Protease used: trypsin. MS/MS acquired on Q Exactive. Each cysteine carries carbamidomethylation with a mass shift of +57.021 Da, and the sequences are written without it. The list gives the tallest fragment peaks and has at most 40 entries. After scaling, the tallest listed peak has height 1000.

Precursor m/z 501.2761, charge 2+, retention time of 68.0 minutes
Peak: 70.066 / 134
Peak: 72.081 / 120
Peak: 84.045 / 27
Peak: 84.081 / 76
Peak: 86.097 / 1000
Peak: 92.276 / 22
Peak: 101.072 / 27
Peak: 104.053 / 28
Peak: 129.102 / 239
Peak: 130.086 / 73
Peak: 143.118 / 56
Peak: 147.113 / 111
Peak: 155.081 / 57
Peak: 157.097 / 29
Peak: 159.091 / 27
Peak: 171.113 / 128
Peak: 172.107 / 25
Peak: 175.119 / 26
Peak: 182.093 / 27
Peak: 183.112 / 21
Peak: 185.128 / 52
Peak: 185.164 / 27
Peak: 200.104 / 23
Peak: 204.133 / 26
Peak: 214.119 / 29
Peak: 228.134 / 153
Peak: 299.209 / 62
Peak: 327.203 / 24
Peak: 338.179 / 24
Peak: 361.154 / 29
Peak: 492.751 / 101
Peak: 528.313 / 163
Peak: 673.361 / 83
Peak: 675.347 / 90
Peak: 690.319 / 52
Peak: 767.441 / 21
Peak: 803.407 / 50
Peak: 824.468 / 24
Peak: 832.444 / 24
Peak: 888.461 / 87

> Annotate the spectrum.
ion	m/z
y1	147.113
y2	204.133
y5	528.313
y6	675.347
y6++	338.179
y9	888.461
b2	171.113
b3	228.134
b4	327.203
y1-H2O	129.102
y1-NH3	130.086
y3-H2O	299.209
y8-CH4SO	767.441
y9-CH4SO	824.468
a2	143.118
int. GV	157.097
int. GGV	214.119
int. GGVM(ox)	361.154
Imm-P	70.066
Imm-V	72.081
Imm-K-NH3	84.081
Imm-L/I	86.097
Imm-M	104.053

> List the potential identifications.
LGGVM(ox)PNLGK (0.99)